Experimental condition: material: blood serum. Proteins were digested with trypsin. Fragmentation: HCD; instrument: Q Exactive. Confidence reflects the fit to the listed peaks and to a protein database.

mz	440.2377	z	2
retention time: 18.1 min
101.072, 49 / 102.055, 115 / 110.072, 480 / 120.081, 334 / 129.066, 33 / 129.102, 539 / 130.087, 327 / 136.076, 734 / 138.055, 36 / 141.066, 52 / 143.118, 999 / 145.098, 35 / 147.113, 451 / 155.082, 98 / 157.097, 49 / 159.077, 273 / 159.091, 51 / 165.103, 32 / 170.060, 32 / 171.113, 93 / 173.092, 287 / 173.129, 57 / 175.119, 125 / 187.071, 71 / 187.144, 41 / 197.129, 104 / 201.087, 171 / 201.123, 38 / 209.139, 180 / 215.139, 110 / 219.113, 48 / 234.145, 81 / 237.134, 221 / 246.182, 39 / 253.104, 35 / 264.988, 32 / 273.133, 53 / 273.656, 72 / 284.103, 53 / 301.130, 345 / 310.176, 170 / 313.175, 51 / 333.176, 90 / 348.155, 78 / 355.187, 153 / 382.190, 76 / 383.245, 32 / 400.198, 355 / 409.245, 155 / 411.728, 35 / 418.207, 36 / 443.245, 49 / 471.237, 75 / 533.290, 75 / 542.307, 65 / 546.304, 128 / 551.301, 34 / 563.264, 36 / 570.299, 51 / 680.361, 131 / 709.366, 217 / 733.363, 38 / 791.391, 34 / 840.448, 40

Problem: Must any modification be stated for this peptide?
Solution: Nope.

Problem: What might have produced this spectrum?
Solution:
* GLYHVYK [99%]

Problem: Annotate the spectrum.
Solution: 147.113 (y1) | 310.176 (y2) | 409.245 (y3) | 546.304 (y4) | 273.656 (y4 2+) | 709.366 (y5) | 355.187 (y5 2+) | 411.728 (y6 2+) | 171.113 (b2) | 471.237 (b4) | 570.299 (b5) | 733.363 (b6) | 129.102 (y1-H2O) | 130.087 (y1-NH3) | 143.118 (a2) | 542.307 (a5) | 209.139 (internal HV-CO) | 237.134 (internal HV) | 273.133 (internal YH-CO) | 301.130 (internal YH) | 400.198 (internal YHV) | 563.264 (internal YHVY) | 110.072 (Imm-H) | 136.076 (Imm-Y)

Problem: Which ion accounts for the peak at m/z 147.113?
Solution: What appears at m/z 147.113 is y1, namely the last residue (K), charge 1+.

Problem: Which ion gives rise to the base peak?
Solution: The peak at m/z 143.118 belongs to a2, i.e. the first 2 residues (GL), charge 1+, minus CO.